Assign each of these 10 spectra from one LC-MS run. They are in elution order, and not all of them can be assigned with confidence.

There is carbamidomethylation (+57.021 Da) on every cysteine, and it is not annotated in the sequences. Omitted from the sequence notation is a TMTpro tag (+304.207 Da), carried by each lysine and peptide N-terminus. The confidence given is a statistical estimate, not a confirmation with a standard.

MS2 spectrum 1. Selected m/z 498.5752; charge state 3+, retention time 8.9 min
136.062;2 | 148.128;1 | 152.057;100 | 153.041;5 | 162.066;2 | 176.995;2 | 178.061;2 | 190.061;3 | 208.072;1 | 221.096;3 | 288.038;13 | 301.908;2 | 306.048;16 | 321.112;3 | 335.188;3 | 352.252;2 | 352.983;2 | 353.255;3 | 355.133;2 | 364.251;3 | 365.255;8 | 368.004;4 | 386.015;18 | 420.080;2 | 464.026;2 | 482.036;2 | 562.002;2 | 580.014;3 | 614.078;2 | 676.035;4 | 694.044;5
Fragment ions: -
Shortlist: no reliable match

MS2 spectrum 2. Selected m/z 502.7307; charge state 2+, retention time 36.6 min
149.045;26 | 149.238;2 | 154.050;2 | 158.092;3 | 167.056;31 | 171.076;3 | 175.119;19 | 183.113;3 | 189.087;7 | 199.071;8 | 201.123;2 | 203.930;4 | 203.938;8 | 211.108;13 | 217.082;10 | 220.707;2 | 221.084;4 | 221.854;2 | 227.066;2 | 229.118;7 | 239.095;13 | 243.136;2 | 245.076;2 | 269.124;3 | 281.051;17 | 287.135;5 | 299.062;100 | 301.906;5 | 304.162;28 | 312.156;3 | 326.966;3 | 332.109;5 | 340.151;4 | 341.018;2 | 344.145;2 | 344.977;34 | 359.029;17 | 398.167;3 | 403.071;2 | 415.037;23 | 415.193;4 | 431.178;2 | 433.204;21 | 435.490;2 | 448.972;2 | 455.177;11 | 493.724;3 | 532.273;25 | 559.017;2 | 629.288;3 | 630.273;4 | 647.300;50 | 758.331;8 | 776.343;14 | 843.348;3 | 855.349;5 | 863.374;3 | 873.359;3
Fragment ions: -
Shortlist: unidentified

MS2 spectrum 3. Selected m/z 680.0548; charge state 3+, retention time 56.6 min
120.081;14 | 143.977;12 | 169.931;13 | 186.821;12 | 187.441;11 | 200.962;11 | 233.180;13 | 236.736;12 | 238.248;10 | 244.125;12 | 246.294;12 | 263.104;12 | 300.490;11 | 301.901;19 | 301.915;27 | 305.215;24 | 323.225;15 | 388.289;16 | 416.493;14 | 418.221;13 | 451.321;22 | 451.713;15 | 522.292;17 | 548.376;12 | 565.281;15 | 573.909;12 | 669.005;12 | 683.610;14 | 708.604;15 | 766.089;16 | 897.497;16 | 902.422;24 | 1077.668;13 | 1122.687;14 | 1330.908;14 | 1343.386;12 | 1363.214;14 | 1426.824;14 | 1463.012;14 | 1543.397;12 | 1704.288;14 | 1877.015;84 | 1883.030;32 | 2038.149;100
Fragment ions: -
Shortlist: no confident match

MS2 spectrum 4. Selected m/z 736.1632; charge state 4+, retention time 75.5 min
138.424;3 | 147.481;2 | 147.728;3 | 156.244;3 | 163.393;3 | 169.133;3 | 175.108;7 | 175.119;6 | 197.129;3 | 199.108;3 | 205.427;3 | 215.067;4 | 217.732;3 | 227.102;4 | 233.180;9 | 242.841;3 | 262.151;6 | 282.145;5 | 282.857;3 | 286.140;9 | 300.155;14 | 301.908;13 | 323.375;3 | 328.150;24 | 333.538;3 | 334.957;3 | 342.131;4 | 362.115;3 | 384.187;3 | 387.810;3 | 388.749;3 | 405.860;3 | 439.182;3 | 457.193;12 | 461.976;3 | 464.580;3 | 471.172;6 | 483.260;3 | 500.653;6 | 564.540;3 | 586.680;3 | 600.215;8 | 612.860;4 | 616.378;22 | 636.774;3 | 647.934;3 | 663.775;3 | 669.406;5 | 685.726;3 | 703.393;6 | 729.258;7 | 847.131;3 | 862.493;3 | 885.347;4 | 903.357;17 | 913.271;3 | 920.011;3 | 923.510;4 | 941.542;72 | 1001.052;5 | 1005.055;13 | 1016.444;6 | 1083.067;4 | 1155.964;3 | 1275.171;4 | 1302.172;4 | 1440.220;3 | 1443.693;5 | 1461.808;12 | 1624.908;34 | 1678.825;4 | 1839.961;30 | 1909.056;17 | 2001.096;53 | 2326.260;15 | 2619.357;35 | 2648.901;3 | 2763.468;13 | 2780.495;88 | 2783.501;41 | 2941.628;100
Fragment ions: y1 +R (175.119), y2 +S (262.151), y5 +QLI (616.378), y8 +PLD (941.542), y12 (1443.693), b4^3 (461.976), b9 (2001.096), b9^2 (1001.052), b12 +PLD (2326.260), parent (2941.628), internal EDP (342.131), internal EEDP (471.172)
Shortlist:
1. VKKDDEEEDPLDQLISR - 90%

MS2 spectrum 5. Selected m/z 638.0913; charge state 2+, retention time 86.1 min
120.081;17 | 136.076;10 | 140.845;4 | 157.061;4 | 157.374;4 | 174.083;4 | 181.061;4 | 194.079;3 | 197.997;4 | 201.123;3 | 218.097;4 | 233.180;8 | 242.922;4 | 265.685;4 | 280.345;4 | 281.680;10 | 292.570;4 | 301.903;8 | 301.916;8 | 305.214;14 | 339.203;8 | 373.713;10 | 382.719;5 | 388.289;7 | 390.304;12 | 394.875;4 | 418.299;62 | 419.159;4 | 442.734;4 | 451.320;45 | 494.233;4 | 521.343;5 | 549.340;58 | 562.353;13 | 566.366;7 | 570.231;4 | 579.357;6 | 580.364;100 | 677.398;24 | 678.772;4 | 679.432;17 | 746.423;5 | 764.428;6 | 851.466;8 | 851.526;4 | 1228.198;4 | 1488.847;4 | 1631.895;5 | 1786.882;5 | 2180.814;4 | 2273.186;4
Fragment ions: -
Shortlist: no peptide assigned

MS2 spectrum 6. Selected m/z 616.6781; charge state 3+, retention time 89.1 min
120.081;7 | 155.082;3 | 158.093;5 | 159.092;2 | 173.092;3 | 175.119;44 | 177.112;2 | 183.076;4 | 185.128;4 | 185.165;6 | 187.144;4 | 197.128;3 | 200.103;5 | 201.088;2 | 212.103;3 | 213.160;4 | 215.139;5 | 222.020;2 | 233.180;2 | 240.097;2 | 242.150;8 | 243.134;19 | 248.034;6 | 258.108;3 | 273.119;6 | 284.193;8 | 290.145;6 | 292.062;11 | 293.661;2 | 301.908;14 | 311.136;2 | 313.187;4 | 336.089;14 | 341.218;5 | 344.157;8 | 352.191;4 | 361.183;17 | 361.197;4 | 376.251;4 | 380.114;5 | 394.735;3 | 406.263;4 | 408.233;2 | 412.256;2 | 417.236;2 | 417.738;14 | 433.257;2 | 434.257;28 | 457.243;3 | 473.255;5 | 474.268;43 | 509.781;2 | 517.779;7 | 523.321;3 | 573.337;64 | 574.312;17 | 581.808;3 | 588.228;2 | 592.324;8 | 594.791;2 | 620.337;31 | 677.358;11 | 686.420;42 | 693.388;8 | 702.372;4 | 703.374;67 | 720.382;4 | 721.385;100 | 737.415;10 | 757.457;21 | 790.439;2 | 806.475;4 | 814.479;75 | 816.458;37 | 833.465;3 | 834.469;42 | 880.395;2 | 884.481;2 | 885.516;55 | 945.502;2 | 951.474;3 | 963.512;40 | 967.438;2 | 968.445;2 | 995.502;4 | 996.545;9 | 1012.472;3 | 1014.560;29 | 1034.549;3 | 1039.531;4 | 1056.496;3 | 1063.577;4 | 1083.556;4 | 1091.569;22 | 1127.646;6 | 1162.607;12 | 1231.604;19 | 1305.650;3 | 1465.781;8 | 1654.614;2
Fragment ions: y1 +R (175.119), y2 +D (290.145), y3 +A (361.183), y4 +L (474.268), y5 +V (573.337), y6 +L (686.420), y7 +A (757.457), y8 +G (814.479), y9 +A (885.516), y10 +E (1014.560), y11 +L (1127.646), b1 +E (434.257), b2 +W (620.337), b3 +T (721.385), b4 +L (834.469), b5 +E (963.512), b6 +A (1034.549), b7 +G (1091.569), b8 +A (1162.607), y1-NH3 (158.093), y2-NH3 (273.119), y3-NH3 (344.157), y4-NH3 (457.243), y10-H2O (996.545), b3-H2O (703.374), b4-H2O (816.458), b5-H2O (945.502), a1 (406.263), a3 (693.388), a4 (806.475), a7 (1063.577), internal EA-CO (173.092), internal EA-H2O (183.076), internal AL (185.128), internal LV-CO (185.165), internal TL-CO (187.144), internal TL-H2O (197.128), internal AGA (200.103), internal EA (201.088), internal LV (213.160), internal TL (215.139), internal EAG-H2O (240.097), internal GAL (242.150), internal LE (243.134), internal EAG (258.108), internal AGAL (313.187), internal GALV (341.218), imm(W) (159.092)
Shortlist:
1. EWTLEAGALVLADR - 99%

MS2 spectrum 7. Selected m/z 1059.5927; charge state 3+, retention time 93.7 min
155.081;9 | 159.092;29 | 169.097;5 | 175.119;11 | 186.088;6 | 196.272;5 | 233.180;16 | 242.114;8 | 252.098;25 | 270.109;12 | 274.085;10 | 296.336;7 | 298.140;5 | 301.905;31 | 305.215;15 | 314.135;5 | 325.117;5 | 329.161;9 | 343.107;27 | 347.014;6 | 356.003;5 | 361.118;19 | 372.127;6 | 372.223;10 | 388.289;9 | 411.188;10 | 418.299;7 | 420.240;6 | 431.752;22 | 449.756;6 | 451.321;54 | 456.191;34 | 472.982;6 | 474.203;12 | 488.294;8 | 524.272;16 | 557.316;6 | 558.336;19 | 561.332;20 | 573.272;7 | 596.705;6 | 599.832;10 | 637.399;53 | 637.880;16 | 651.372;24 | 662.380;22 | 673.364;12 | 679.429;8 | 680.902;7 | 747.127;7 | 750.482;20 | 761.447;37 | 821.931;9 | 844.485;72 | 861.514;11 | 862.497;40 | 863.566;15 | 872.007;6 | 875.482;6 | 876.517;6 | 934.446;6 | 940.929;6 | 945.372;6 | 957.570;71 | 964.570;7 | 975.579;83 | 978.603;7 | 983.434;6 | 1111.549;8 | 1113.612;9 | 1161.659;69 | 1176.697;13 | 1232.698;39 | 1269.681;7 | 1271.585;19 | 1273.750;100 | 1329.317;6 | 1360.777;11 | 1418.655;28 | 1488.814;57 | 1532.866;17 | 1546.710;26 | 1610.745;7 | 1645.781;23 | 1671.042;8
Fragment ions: y1 +K (451.321), y2 +W (637.399), y3 +I (750.482), y4 +L (863.566), y5 +D (978.603), y7 +PT (1176.697), y8 +P (1273.750), y9 +S (1360.777), y11 +TA (1532.866), b3 +AGQ (561.332), b4 +T (662.380), b5 +V (761.447), b6 +T (862.497), b7 +I (975.579), b8 +W (1161.659), b9 +A (1232.698), b12 +ANA (1488.814), b6-H2O (844.485), b7-H2O (957.570), internal GQ (186.088), internal PTD (314.135), internal WAA (329.161), internal PPTD (411.188), internal PPTDL (524.272), imm(W) (159.092), intact tag (305.215)
Shortlist:
1. AGQTVTIWAANAGVTASPPTDLIWK - 99%

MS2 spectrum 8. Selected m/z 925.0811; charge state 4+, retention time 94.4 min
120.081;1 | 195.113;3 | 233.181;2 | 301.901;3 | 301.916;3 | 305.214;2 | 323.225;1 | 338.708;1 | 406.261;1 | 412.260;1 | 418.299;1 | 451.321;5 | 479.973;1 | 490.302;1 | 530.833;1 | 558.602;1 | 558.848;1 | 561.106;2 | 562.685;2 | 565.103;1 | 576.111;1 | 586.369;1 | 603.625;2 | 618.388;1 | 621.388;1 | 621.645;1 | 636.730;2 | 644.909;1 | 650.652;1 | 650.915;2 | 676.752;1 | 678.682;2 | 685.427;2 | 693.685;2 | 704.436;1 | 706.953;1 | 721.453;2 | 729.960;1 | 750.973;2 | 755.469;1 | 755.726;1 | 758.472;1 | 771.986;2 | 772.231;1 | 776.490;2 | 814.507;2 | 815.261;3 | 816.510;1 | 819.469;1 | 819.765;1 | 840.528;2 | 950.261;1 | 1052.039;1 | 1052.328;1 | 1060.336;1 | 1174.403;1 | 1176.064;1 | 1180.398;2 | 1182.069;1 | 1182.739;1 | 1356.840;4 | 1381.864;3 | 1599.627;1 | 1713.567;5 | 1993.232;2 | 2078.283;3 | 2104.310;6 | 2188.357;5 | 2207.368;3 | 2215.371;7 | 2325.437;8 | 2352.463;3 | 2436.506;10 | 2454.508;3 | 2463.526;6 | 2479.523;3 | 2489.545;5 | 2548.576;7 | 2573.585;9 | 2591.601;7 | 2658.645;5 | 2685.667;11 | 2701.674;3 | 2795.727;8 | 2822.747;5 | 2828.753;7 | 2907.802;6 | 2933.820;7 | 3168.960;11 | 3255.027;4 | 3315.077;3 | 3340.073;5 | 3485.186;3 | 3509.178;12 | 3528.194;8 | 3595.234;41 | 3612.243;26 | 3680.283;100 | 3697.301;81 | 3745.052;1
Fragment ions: -
Shortlist: no confident match

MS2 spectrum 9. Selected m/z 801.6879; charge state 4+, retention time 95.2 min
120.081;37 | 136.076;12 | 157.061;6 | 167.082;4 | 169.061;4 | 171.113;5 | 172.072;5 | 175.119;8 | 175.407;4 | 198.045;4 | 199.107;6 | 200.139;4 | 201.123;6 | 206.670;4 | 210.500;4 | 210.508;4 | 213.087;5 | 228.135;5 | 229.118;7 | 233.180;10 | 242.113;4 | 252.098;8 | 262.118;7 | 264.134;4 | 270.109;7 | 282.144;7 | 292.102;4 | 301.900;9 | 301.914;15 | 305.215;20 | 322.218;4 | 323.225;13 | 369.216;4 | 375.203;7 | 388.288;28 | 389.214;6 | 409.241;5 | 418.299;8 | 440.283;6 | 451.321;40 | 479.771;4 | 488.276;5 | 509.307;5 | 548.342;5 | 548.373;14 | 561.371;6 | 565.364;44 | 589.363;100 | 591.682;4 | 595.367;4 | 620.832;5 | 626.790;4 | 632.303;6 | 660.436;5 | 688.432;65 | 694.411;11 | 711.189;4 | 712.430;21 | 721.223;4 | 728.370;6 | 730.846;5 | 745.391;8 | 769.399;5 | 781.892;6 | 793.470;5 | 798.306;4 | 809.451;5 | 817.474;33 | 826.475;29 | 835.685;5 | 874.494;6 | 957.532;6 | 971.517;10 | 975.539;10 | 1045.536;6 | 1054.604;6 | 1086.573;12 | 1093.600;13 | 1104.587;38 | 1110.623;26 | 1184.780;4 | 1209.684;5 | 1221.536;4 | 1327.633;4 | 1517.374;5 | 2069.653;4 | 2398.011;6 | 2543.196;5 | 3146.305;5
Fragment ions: -
Shortlist: no peptide assigned

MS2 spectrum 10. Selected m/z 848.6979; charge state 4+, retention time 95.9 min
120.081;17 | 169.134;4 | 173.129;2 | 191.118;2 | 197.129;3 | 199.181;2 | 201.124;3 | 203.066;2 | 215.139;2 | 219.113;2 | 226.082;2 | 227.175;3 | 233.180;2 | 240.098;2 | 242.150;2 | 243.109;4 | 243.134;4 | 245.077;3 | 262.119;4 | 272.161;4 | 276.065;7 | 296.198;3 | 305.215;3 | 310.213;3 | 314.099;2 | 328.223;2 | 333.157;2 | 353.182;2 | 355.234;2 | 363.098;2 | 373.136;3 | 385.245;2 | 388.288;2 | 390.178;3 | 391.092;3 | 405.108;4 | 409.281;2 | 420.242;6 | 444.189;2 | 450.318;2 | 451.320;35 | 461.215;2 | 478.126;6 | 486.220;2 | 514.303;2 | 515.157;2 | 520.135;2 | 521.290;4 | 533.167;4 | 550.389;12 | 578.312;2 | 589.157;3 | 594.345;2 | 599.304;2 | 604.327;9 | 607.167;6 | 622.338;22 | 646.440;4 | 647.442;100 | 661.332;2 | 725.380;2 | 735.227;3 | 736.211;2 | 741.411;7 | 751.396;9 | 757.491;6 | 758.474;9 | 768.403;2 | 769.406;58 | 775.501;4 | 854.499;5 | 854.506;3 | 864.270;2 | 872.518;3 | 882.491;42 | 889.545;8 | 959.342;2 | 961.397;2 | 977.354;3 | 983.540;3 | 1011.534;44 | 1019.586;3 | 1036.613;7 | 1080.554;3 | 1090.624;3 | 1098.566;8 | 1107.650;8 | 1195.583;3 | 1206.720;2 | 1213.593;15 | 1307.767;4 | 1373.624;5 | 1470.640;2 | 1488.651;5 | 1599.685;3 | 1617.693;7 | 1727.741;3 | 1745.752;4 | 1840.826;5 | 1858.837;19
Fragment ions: y1 +K (451.320), y2 +V (550.389), y3 +P (647.442), y4 +Q (775.501), y5 +N (889.545), y6 +F (1036.613), y7 +A (1107.650), y8 +V (1206.720), y9 +T (1307.767), b1 +D (420.242), b2 +T (521.290), b3 +T (622.338), b4 +F (769.406), b5 +L (882.491), b6 +E (1011.534), b7 +S (1098.566), b8 +D (1213.593), b9 +C (1373.624), b10 +D (1488.651), b11 +E (1617.693), b12 +Q (1745.752), b13 +L (1858.837), y4-H2O (757.491), y4-NH3 (758.474), y5-NH3 (872.518), y6-NH3 (1019.586), y7-NH3 (1090.624), b3-H2O (604.327), b4-H2O (751.396), b7-H2O (1080.554), b8-H2O (1195.583), b10-H2O (1470.640), b11-H2O (1599.685), b12-H2O (1727.741), b13-H2O (1840.826), a3 (594.345), a4 (741.411), a5 (854.499), a6 (983.540), internal PV-CO (169.134), internal TV-CO (173.129), internal AF-CO (191.118), internal PV (197.129), internal LL-CO (199.181), internal TV (201.124), internal SD (203.066), internal IT (215.139), internal AF (219.113), internal LL (227.175), internal QL (242.150), internal NQ (243.109), internal LE (243.134), internal DE (245.077), internal FN (262.119), internal TVA (272.161), internal DC (276.065), internal LIT-H2O (310.213), internal LIT (328.223), internal AFN (333.157), internal QLL (355.234), internal SDC (363.098), internal DEQ (373.136), internal ITVA (385.245), internal FNQ (390.178), internal DCD (391.092), internal CDE (405.108), internal AFNQ (461.215), internal SDCD (478.126), internal DEQL (486.220), internal DCDE (520.135), internal CDEQ (533.167), imm(F) (120.081), intact tag (305.215)
Shortlist:
1. DTTFLESDCDEQLLITVAFNQPVK - 99%

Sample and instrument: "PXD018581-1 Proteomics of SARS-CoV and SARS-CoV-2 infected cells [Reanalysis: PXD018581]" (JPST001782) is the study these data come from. Experimental condition: organism: Homo sapiens; strain: H1299; material: cells. The protein sample was treated with trypsin for digestion. The measurements were made on Q Exactive HF-X.